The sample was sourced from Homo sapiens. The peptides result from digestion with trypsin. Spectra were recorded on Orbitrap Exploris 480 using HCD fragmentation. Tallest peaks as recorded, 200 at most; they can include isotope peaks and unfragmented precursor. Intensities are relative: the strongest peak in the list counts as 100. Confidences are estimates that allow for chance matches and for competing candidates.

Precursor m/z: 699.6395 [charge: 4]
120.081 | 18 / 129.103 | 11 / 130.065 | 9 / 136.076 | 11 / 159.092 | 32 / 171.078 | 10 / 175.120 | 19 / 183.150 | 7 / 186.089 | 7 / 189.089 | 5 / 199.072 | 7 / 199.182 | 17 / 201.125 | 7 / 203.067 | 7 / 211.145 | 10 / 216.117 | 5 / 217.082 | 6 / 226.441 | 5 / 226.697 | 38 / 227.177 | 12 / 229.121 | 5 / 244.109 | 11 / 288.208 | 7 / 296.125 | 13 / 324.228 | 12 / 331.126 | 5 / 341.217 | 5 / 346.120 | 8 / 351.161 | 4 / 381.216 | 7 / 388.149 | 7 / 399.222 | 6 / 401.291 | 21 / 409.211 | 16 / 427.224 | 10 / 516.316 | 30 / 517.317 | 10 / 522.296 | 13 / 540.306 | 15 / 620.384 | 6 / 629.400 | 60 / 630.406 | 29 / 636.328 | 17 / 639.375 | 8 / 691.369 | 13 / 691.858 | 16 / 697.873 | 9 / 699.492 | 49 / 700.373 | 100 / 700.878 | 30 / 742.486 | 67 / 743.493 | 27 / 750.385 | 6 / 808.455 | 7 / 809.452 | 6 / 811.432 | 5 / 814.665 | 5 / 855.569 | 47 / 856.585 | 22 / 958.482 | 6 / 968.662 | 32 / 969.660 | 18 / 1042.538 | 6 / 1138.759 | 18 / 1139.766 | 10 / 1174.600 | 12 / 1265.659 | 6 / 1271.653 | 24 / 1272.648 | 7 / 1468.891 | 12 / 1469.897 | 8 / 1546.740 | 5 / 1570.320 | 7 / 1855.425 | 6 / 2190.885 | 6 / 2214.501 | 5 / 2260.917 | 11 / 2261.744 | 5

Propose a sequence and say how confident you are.
ESPLIVNTMGWVSDQGLLLLIDLIR (prob. 99%)

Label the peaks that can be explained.
159.092  W immonium
175.120  y_1
183.150  int PL-CO
186.089  int QG
189.089  a_2
199.072  b_2-H2O
199.182  int LI-CO
201.125  int ID-CO
203.067  int SD
211.145  int PL
217.082  b_2
227.177  int LI
229.121  int ID
244.109  int GW
288.208  y_2
296.125  b_3-H2O
324.228  int PLI
331.126  int SDQ
388.149  int SDQG
401.291  y_3
409.211  b_4-H2O
427.224  b_4
516.316  y_4
517.317  y_4 isotope
522.296  b_5-H2O
540.306  b_5
629.400  y_5
630.406  y_5 isotope
639.375  b_6
742.486  y_6
743.493  y_6 isotope
855.569  y_7
968.662  y_8
969.660  y_8 isotope
1042.538  b_10
1138.759  y_10
1139.766  y_10 isotope
1468.891  y_13
1469.897  y_13 isotope